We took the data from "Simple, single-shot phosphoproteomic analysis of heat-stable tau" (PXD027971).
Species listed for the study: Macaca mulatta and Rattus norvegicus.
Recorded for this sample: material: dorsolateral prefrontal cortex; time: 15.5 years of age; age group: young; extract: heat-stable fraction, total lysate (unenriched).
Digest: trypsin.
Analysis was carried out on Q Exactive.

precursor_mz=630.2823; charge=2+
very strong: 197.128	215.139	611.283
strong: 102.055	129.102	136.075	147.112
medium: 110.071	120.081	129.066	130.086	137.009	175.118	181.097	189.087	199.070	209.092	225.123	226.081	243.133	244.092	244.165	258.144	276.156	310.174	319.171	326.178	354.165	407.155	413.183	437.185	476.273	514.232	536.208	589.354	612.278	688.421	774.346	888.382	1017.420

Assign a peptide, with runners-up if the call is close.
EIENYPTCYK (0.99)

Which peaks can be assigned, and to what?
a2 215.139, y5 611.283, y1-H2O 129.102, y1 147.112, a1 102.055, Imm-Y 136.075, y8 1017.420, b2-H2O 225.123, EN internal 244.092, y1-NH3 130.086, y6 774.346, y3 413.183, y2 310.174, EN-H2O internal 226.081, b2 243.133, y4 514.232, y7 888.382, ENY internal 407.155, b3-H2O 354.165

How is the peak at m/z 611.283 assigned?
The ion at m/z 611.283 is y5, corresponding to the last 5 residues (PTCYK), charge 1+.